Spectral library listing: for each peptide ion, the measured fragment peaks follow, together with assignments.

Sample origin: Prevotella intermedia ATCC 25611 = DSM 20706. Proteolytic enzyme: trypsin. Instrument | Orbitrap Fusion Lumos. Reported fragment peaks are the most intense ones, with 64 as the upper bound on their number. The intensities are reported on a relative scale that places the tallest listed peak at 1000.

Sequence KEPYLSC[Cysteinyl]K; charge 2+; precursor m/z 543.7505
- 129.103:1000 [y1-18]
- 829.363:660 [y6]
- 240.135:411 [b2-18]
- 84.081:319 [imm. K-17]
- 456.161:144 [y3]
- 415.186:125 [y6^2+]
- 258.146:120 [b2]
- 569.245:118 [y4]
- 147.113:117 [y1]
- 757.414:100
- 261.125:96 [int(PY)]
- 732.310:81 [y5]
- 225.099:81
- 958.405:79 [y7]
- 241.120:77 [b2-17]
- 941.399:74 [b7 13C]
- 369.128:71 [y2]
- 940.394:69 [b7]
- 222.125:59
- 101.107:56 [a1]
- 374.210:51 [int(PYL)]
- 213.124:50
- 233.129:46 [int(PY-28)]
- 686.342:43
- 130.087:42 [y1-17]
- 491.258:40
- 535.742:37
- 535.276:36
- 136.076:35 [imm. Y]
- 175.119:35
- 86.096:34 [imm. L/I]
- 717.417:32
- 226.119:28
- 178.246:27
- 129.095:26
- 812.353:25
- 677.378:24
- 130.100:24
- 369.103:23
- 195.113:22
- 701.263:20
- 515.744:20
- 249.160:20
- 710.357:19
- 197.103:19
- 848.398:19
- 467.256:19
- 676.370:19
- 480.268:18
- 458.160:17
- 201.124:17 [int(LS)]
- 708.339:17
- 173.093:17
- 683.257:16 [int(PYLSC[Cysteinyl])]
- 571.241:16
- 518.260:16 [b4]
- 244.131:16
- 742.325:16
- 811.350:16 [y6-18]
- 461.241:16 [int(PYLS)]
- 310.054:16 [int(SC[Cysteinyl])]
- 903.421:15
- 513.281:15
- 141.066:15
Match confidence: fairly high

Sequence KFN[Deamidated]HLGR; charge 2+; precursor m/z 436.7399
- 129.102:1000
- 84.080:997 [imm. K-17]
- 744.380:656 [y6]
- 482.283:642 [y4]
- 110.071:573 [imm. H]
- 597.310:467 [y5]
- 737.357:401
- 428.228:187 [p-17^2+]
- 175.119:166 [y1]
- 345.224:114 [y3]
- 231.149:112
- 86.096:108 [imm. L/I]
- 232.140:107 [y2]
- 120.080:102 [imm. F]
- 607.345:100
- 499.335:99
- 294.181:98
- 147.112:94
- 680.337:90
- 231.124:89
- 101.107:88 [a1]
- 195.087:83
- 251.150:82 [int(HL)]
- 241.645:79 [y4^2+]
- 452.225:72
- 372.694:71 [y6^2+]
- 299.159:69 [y5^2+]
- 400.161:68 [int(FN[Deamidated]H)]
- 136.075:64
- 494.262:63
- 130.086:63
- 372.703:62
- 427.735:62 [p-18^2+]
- 743.394:58
- 596.326:57
- 391.199:53 [b3]
- 726.376:53
- 754.363:52
- 451.230:46
- 276.170:45 [b2]
- 223.155:45 [int(HL-28)]
- 567.251:43
- 234.145:43
- 158.092:43 [y1-17]
- 112.087:41 [imm. R-17]
- 258.160:38 [b2-18]
- 715.410:37
- 266.161:36
- 465.257:36 [y4-17]
- 250.118:35
- 253.093:34 [int(N[Deamidated]H)]
- 87.055:33
- 580.284:30 [y5-17]
- 419.715:30
- 110.067:29
- 249.134:29
- 727.360:29 [y6-17]
- 250.172:29
- 366.177:28 [int(N[Deamidated]HL)]
- 322.189:26
- 423.198:26 [int(N[Deamidated]HLG)]
- 138.066:25
- 290.160:25
- 157.097:24
Match confidence: high

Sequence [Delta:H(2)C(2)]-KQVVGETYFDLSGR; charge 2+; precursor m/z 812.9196
- 1144.525:1000 [y10]
- 1243.594:798 [y11]
- 804.908:795 [p-17^2+ 13C]
- 1343.664:776 [y12 13C]
- 155.118:767 [b1]
- 1342.661:728 [y12]
- 432.257:561 [y4]
- 804.408:521 [p-17^2+]
- 127.123:476 [a1]
- 382.245:383 [b3]
- 283.177:341 [b2]
- 266.150:295 [b2-17]
- 958.462:288 [y8]
- 1471.721:283 [y13 13C]
- 1470.718:246 [y13]
- 481.313:233 [b4]
- 110.096:196
- 365.218:159 [b3-17]
- 453.319:145 [a4]
- 364.234:143 [b3-18]
- 857.415:140 [y7]
- 1453.697:137 [y13-17]
- 1087.504:135 [y9]
- 795.900:129
- 694.352:117 [y6]
- 464.287:115 [b4-17]
- 354.250:115 [a3]
- 238.155:101
- 547.284:91 [y5]
- 175.119:89 [y1]
- 339.203:83
- 240.134:80
- 222.124:76
- 319.173:74 [y3]
- 129.102:72
- 172.144:70
- 667.377:69 [b6]
- 795.403:68
- 136.076:59 [imm. Y]
- 1194.585:57 [b10 13C]
- 1193.582:57 [b10]
- 254.150:53
- 337.224:53
- 173.092:51
- 271.213:50
- 538.334:50 [b5]
- 238.118:49
- 302.146:44 [y3-17]
- 120.080:43 [imm. F]
- 265.166:42 [b2-18]
- 1126.515:41 [y10-18]
- 337.187:40
- 110.071:38
- 200.139:37
- 158.092:36 [y1-17]
- 232.141:35 [y2]
- 1226.579:34 [y11-17]
- 1482.689:34
- 205.097:34
- 1481.696:34
- 1225.582:34 [y11-18]
- 436.292:33
- 1452.706:33 [y13-18]
- 791.898:32
Match confidence: fairly high